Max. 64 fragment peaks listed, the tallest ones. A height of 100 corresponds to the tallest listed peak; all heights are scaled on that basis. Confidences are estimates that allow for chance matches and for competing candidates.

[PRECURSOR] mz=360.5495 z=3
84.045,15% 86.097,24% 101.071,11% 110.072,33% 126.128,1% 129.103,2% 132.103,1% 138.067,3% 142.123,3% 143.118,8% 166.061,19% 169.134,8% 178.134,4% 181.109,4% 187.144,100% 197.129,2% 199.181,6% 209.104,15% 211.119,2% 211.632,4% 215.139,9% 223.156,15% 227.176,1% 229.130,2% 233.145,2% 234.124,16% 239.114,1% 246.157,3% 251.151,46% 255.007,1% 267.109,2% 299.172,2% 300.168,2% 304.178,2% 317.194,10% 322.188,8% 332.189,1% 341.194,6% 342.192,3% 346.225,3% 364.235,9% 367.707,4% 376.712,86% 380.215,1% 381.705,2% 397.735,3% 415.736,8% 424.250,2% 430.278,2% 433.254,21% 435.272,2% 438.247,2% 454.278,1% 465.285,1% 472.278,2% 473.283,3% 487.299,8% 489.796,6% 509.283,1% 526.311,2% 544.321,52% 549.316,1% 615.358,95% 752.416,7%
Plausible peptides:
  TLLHAGGLARA (high)
Formula: C47H82N16O13
Monoisotopic mass: 1078.6247 Da
Matched intensity: 79%
Cleavages seen: 9 of 10
Source protein: Protein ELFN1 (ELFN1, P0C7U0)
Location: 17-27
Organism: Homo sapiens
Residues the ladder does not order: R10-A11
Fragment annotation: 86.097 (imm L/I), 110.072 (imm H), 181.109 (int(HA-CO)), 187.144 (a2), 197.129 (b2-H2O), 199.181 (int(LL-CO)), 209.104 (int(HA)), 215.139 (b2), 223.156 (int(LH-CO)), 227.176 (int(LL)), 229.130 (y2-NH3), 233.145 (b4^2), 246.157 (y2), 251.151 (int(LH)), 299.172 (int(AGGL)), 300.168 (y3-NH3), 317.194 (y3), 322.188 (int(LHA)), 364.235 (int(LLH)), 376.712 (y8^2), 430.278 (y4), 433.254 (y9^2), 435.272 (int(LLHA)), 465.285 (b4), 487.299 (y5), 489.796 (y10^2), 544.321 (y6), 615.358 (y7), 752.416 (y8)

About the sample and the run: organism=Homo sapiens. Sample conditions: strain: HAP1; material: cultured cells; extract: HLA class I immunopeptides (W6/32 immunoprecipitation). Undigested sample; no protease applied. MS/MS on Q Exactive HF, fragmentation by HCD.